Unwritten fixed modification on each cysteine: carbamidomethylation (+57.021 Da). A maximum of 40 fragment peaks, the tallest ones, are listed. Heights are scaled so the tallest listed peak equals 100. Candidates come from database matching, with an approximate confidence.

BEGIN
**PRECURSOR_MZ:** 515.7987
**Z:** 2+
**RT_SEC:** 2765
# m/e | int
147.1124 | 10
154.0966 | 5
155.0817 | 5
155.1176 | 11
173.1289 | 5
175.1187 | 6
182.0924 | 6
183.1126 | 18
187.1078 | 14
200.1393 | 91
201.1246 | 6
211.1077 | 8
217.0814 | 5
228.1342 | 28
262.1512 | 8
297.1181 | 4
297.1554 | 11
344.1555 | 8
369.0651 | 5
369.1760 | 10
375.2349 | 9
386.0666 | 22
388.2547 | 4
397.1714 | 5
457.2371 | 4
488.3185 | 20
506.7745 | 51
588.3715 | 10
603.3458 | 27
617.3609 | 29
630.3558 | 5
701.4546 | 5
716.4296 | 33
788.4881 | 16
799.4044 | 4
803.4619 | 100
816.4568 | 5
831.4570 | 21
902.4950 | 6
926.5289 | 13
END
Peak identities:
- y7, 803.4619
- a2, 200.1393
- y6, 716.4296
- b2, 228.1342
- y5, 603.3458
- internal LS-H2O, 183.1126
- b3-H2O, 297.1554
- y1, 147.1124
- b2-NH3, 211.1077
- internal SQQ, 344.1555
- internal LS, 201.1246
- internal LS-CO, 173.1289
- internal LSQQ, 457.2371
- y3, 388.2547
Top candidate: NLSLSQQLK
Match confidence: 0.99
PTMs: none
Chemical formula: C44H79N13O15
Monoisotopic mass: 1029.5819 Da
Explained intensity: 54%
Bond coverage: 5 of 8
From protein: PGM2 protein (PGM2, A6QQ11)
Position in protein: 473-481
Species: Bos taurus
Observed mass: 1029.583 Da
Residues the ladder does not order: N1-L2, S5-Q6, Q7-L8
Likely also present: QADVELLSR (2+), giving y1 175.1187, y2 262.1512, y3 375.2349, y4 488.3185, y5 617.3609, y7 831.4570, y8 902.4950

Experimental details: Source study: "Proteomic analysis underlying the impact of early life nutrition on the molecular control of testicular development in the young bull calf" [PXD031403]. Sample source (organism): Bos taurus. Sample conditions: material: testes parenchyma. Proteins were cut into peptides with trypsin. For these measurements the instrument was Q Exactive and fragmentation was done by HCD.